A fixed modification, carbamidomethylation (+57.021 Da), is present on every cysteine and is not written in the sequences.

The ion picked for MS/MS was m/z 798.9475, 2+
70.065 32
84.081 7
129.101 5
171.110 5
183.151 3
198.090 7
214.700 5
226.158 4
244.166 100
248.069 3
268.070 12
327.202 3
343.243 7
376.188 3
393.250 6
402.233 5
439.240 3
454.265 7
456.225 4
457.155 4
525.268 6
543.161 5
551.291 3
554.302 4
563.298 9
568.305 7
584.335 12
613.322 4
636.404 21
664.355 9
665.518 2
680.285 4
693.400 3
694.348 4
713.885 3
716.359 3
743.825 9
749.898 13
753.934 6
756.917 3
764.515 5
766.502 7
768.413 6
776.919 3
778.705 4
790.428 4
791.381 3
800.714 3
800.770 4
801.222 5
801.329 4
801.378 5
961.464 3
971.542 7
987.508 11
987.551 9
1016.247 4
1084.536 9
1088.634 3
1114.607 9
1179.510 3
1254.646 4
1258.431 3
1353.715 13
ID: GLVNTTSCKPPVVPK [0.90]
PTMs: only the fixed ones; Formula: C70H121N19O21S; Mass error: +6.2 ppm; Explained intensity: 49%; Cleavages seen: 6 of 14; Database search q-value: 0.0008; Precursor neutral mass: 1595.880 Da; Order not fixed by the main ion series: G1-L2, N4-C8, P10-V12, P14-K15
Assigned peaks:
  70.065 P immonium
  84.081 K-NH3 immonium
  129.101 y1-H2O
  171.110 b2
  244.166 y2
  248.069 int SC
  327.202 int LVN
  393.250 int PPVV
  454.265 y8-NH3++
  568.305 b6-H2O
  636.404 y6
  664.355 y12++
  713.885 y13++
  764.515 y7
  790.428 p-NH3++
  961.464 b9
  1254.646 b12
  1353.715 b13

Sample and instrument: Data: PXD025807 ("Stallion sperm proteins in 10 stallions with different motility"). Species sampled: Equus caballus. Sample details: material: spermatozoa; method: reversed-phase UHPLC, positive ESI, Q-TOF, auto MS/MS, label-free. The digesting enzyme was trypsin. The fragmentation method was CID.